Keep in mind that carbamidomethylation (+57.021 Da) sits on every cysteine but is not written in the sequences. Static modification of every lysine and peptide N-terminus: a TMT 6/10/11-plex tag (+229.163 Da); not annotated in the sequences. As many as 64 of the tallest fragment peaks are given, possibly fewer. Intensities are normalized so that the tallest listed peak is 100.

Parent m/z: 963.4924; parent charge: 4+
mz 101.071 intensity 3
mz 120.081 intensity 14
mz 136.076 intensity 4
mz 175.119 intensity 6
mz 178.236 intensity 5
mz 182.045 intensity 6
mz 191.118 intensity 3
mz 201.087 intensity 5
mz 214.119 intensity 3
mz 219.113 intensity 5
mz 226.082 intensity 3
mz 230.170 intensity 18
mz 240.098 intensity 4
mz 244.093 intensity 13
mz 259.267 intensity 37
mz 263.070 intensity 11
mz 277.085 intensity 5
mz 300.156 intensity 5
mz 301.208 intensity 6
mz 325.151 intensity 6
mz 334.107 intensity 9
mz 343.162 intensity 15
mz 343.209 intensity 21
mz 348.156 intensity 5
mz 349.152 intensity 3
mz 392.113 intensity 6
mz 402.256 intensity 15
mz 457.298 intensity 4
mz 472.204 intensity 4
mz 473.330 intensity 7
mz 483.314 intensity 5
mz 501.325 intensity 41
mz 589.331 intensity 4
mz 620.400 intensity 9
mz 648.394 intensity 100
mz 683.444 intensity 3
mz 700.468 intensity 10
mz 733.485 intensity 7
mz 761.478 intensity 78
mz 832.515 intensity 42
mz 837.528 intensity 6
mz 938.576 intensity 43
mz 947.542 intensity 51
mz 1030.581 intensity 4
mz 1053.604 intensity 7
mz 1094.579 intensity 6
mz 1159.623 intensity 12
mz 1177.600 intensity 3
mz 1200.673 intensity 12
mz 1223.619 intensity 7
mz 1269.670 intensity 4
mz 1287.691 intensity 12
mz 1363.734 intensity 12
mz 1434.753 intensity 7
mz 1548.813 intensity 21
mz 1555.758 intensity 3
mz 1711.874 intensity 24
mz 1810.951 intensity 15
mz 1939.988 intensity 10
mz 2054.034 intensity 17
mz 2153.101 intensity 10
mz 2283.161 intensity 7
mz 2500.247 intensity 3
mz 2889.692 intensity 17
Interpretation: ATVFIADM[Oxidation]EQFAEVNEVYGQYFDTHKPAR (prob. 90%)
Intensity explained: 88%
Backbone bonds with an ion: 24 of 28
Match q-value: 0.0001
Protein: 2-iminobutanoate/2-iminopropanoate deaminase (ridA, P37552)
Taxon: Bacillus subtilis
Neutral mass: 3849.940 Da
Order not shown by the fragments: F11-E13, G19-Q20, P27-A28
Interpreted peaks: [(648.394, "b(4)"), (761.478, "b(5)"), (947.542, "b(7)"), (938.576, "y(6)"), (832.515, "b(6)"), (501.325, "b(3)"), (1711.874, "y(12)"), (343.209, "y(3)"), (1548.813, "y(11)"), (230.170, "cleaved tag"), (2054.034, "y(15)"), (1810.951, "y(13)"), (343.162, "internal EVN"), (402.256, "b(2)"), (120.081, "imm(F)"), (244.093, "internal NE"), (1159.623, "b(9)-CH4SO"), (1200.673, "y(8)"), (1363.734, "y(9)"), (263.070, "internal DM[Oxidation]"), (2153.101, "y(16)"), (1939.988, "y(14)"), (700.468, "y(4)"), (334.107, "internal ADM[Oxidation]"), (620.400, "a(4)"), (1223.619, "b(9)"), (1434.753, "b(11)-CH4SO"), (1053.604, "y(7)"), (473.330, "a(3)"), (733.485, "a(5)"), (175.119, "y(1)"), (392.113, "internal DM[Oxidation]E"), (325.151, "internal EVN-H2O"), (837.528, "y(5)"), (1094.579, "b(8)"), (301.208, "b(1)"), (300.156, "internal IAD"), (348.156, "internal FAE"), (277.085, "internal M[Oxidation]E"), (219.113, "internal FA"), (201.087, "internal AE"), (483.314, "b(3)-H2O"), (136.076, "imm(Y)"), (1030.581, "b(8)-CH4SO"), (472.204, "internal EVNE"), (226.082, "internal NE-H2O"), (349.152, "internal YGQ"), (2500.247, "y(19)"), (683.444, "y(4)-NH3"), (191.118, "internal FA-CO"), (101.071, "imm(Q)"), (214.119, "internal VN")]

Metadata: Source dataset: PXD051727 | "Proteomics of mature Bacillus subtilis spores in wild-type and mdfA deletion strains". Organism(s): Bacillus subtilis PY79. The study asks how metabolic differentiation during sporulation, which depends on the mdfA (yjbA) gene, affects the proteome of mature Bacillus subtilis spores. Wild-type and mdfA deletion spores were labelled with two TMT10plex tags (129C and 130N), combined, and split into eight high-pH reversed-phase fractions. Spores lysed in 8 M urea, reduced with TCEP, alkylated with chloroacetamide, digested with LysC and trypsin, C18 desalted, TMT10plex labelled, high-pH reversed-phase fractionated into 8 fractions; nano-UPLC C18 with Orbitrap Fusion Lumos HCD data-dependent acquisition. Sample details: strain: PY79; material: mature spores; extract: high pH reversed-phase peptide fraction; fraction: 5. Digestion was done with trypsin.